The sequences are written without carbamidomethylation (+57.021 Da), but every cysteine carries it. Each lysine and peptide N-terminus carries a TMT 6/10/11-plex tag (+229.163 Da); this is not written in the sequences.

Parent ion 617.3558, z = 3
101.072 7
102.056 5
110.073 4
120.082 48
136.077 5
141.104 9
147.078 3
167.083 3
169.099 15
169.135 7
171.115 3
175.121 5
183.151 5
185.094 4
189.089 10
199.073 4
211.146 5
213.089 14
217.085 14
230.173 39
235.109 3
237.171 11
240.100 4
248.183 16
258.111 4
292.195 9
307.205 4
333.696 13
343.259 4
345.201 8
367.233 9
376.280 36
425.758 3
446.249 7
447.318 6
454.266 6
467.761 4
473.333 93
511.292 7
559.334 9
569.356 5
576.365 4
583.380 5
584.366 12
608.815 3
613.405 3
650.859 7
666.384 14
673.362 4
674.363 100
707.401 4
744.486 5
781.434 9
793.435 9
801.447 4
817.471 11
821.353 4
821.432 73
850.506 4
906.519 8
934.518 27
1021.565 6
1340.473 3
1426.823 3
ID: DTLDFLVSEQPK (0.99)
Modifications: only the fixed ones
Chemical formula: C78[13C]8H138N16[15N]2O26
Theoretical neutral mass: 1849.0239 Da
Mass error: +11.7 ppm
Explained intensity: 69%
Bonds covered: 9 of 11
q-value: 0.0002
Protein match: Aldehyde oxidase 4 (Aox4, Q3TYQ9)
Location: 318-329
Order taken from the database: S8-Q10
Ions assigned: 101.072 immonium Q; 102.056 immonium E; 120.082 immonium F; 189.089 SE-CO internal; 199.073 SE-H2O internal; 217.085 SE internal; 230.173 tag ion; 237.171 y2^2; 240.100 EQ-H2O internal; 258.111 EQ internal; 345.201 b1; 376.280 y1; 446.249 b2; 473.333 y2; 559.334 b3; 583.380 y3-H2O; 584.366 y3-NH3; 674.363 b4; 793.435 a5; 817.471 y5; 821.432 b5; 906.519 a6; 934.518 b6

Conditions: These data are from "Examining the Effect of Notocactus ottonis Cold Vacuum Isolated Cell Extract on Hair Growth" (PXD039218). Sample details: organism: Mus musculus; material: skin; treatment: vehicle (propylene glycol, ethanol, water); time: 1 week; fraction: 4. Peptides were produced with trypsin as the protease. Acquisition details: instrument Q Exactive, fragmentation HCD.